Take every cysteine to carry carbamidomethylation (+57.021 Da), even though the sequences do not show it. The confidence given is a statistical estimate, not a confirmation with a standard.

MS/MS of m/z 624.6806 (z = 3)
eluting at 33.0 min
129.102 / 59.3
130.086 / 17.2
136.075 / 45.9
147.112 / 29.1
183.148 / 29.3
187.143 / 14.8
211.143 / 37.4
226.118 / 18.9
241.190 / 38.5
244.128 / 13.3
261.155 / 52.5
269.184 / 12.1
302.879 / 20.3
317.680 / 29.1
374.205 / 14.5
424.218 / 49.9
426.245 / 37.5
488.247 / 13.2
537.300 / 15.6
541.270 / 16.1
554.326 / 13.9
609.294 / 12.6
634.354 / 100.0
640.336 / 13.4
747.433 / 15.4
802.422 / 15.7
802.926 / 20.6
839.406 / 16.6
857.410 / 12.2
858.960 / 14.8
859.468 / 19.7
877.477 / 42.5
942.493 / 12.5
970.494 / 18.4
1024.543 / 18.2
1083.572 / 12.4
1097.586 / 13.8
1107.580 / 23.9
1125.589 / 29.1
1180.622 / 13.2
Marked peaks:
147.112  y(1)
261.155  y(2)
424.218  y(3)
537.300  y(4)
634.354  y(5)
317.680  y(5)++
747.433  y(6)
802.422  y(13)++
858.960  y(14)++
269.184  b(2)
554.326  b(4)
877.477  b(7)
1024.543  b(8)
1125.589  b(9)
129.102  y(1)-H2O
130.086  y(1)-NH3
244.128  y(2)-NH3
859.468  b(7)-H2O
1107.580  b(9)-H2O
241.190  a(2)
183.148  LP-CO internal
211.143  LP internal
374.205  PLY internal
488.247  PLYN internal
136.075  imm. Y
802.926  y(13)++ 13C
First choice: [Acetyl]-LLERPPEFTLPLYNK
Certainty: 0.80
Could also be: none of these (prob. 0.20)
Precursor neutral mass: 1871.020 Da

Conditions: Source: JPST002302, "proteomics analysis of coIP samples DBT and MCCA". Taxon: Mus musculus. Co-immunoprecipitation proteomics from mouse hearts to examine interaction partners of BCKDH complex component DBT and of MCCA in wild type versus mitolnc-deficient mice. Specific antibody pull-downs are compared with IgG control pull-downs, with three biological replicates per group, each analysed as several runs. Sample details: genotype: wild type; treatment: anti-MCCA antibody pull-down. Proteins were digested with trypsin. Fragmentation by HCD; spectra measured on Q Exactive.